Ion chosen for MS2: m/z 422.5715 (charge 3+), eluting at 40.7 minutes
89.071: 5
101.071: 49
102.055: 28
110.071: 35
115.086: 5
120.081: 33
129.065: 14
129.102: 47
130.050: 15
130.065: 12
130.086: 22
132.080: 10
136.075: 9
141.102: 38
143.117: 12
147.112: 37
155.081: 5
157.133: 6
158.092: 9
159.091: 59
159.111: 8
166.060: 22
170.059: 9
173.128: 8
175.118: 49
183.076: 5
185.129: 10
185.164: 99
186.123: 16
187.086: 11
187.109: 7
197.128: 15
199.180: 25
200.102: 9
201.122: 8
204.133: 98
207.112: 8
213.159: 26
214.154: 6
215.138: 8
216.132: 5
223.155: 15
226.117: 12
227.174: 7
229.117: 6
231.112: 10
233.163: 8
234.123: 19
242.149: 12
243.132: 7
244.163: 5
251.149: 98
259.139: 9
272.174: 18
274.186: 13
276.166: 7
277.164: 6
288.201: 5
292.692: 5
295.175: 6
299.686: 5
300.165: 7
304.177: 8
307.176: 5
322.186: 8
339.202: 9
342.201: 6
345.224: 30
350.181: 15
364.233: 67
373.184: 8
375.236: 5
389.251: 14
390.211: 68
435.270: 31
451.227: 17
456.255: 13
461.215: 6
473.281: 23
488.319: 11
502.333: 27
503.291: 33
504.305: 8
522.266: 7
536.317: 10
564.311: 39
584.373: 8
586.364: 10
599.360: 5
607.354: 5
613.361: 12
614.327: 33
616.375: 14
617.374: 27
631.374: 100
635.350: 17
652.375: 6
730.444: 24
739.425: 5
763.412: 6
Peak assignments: 147.112 -> y1 +K, 204.133 -> y2 +G, 390.211 -> y3 +W, 503.291 -> y4 +L, 251.149 -> b2 +IH, 364.233 -> b3 +L, 435.270 -> b4 +A, 564.311 -> b5 +E, 635.350 -> b6 +A, 763.412 -> b7 +Q, 129.102 -> y1-H2O, 130.086 -> y1-NH3, 186.123 -> y2-H2O, 187.109 -> y2-NH3, 373.184 -> y3-NH3, 614.327 -> y5-NH3, 223.155 -> a2, 536.317 -> a5, 607.354 -> a6, 322.186 -> int(HLA), 451.227 -> int(HLAE), 101.071 -> imm Q, 102.055 -> imm E, 110.071 -> imm H, 159.091 -> imm W
Ranked matches:
- IHLAEAQLWGK: secure, 99%
Chemical formula: C59H92N16O15
Mass error: -0.1 ppm
Share of listed intensity explained: 44%
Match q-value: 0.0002
Further peaks fit a co-eluting peptide: LVELLTR (2+, m/z 422.27): 175.118 -> y1, 213.159 -> b2, 276.166 -> y2, 342.201 -> b3, 389.251 -> y3, 502.333 -> y4, 631.374 -> y5, 730.444 -> y6

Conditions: Sampled organism(s): Phaeodactylum tricornutum. Conditions of this sample: material: cells. Peptides were produced with trypsin as the protease. The spectra were recorded on Q Exactive Plus.